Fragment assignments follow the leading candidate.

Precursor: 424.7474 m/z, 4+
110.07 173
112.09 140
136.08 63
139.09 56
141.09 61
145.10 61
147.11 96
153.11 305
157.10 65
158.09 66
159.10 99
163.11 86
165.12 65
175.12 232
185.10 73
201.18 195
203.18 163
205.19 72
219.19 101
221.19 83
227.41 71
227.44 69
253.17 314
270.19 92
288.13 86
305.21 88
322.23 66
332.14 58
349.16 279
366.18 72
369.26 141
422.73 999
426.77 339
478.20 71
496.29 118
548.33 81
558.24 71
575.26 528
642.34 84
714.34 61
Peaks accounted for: 175.12 [y1], 349.16 [y2], 478.20 [y3], 575.26 [y4], 288.13 [y4 2+], 366.18 [y5 2+], 422.73 [y6 2+], 369.26 [b1 2+], 426.77 [b2 2+], 158.09 [y1-NH3], 332.14 [y2-NH3], 558.24 [y4-NH3], 714.34 [y5-NH3], 270.19 [int IR], 496.29 [int IRPE], 112.09 [Imm-R-NH3], 305.21 [intact tag]
Possible sequences:
- (itraq8)-K(itraq8)DIRPEC(pam)R	90%
PTMs: an iTRAQ 8-plex tag on the N-terminus, an iTRAQ 8-plex tag on K1 and propionamide on C7
Formula: C58[13C]14H126N22[15N]2O20S
Monoisotopic mass: 1694.9711 Da
Order taken from the database: none

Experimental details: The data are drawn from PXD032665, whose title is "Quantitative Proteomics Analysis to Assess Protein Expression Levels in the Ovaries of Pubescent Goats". The sample was sourced from Capra hircus. Sample conditions: strain: Anhui white goat; material: ovary; itraq mix: prepubertal and pubertal ovaries. Cleavage enzyme: trypsin. Data were collected on Q Exactive HF.